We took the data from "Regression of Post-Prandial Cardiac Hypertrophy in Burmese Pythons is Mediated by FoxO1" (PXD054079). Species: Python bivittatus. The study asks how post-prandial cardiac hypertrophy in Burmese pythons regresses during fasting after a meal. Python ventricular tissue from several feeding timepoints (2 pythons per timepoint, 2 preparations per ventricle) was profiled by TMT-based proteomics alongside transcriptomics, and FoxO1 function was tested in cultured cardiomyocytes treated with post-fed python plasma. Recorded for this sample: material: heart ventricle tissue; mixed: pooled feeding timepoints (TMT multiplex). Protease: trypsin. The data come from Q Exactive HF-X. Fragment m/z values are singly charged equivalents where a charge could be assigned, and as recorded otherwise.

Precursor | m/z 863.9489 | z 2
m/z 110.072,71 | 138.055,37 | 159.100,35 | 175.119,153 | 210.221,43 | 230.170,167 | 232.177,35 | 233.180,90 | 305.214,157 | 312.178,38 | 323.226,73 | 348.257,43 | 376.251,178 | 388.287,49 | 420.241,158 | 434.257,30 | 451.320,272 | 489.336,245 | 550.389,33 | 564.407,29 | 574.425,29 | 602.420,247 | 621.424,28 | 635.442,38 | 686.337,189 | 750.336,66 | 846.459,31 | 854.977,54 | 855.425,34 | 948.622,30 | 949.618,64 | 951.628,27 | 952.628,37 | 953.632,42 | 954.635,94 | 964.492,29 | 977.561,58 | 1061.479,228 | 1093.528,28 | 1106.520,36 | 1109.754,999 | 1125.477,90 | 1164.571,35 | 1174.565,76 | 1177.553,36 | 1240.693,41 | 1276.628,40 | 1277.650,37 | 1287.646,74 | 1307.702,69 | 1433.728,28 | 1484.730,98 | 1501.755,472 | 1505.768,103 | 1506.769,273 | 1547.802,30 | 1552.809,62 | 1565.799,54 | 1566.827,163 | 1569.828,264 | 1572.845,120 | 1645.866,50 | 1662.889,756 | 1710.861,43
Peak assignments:
- 602.42: b(3)
- 489.34: b(2)
- 1061.48: y(8)-CH4SO
- 686.34: y(5)-CH4SO
- 376.25: b(1)
- 305.21: whole tag
- 175.12: y(1)
- 1125.48: y(8)
- 1174.57: y(9)-CH4SO
- 1287.65: y(10)-CH4SO
- 110.07: H immonium
- 750.34: y(5)
- 977.56: b(6)
- 348.26: a(1)
- 312.18: y(2)
- 574.43: a(3)
Suggested sequence: (tmtpro)-ALLPYDQYM(ox)HR
Posterior probability: 99%
Modified residues: a TMTpro tag on the N-terminus and oxidation on M9 | Calculated monoisotopic mass: 1725.8833 Da | Error: -0.0 ppm | Explained intensity: 26% | Bonds covered: 6 of 10 | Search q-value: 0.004 | Protein match: Glucose-6-phosphate isomerase (GPI, A0A9F2WK37) | Residues: 310-320 | Organism: Python bivittatus | Residues the ladder does not order: P4-D6, Q7-M9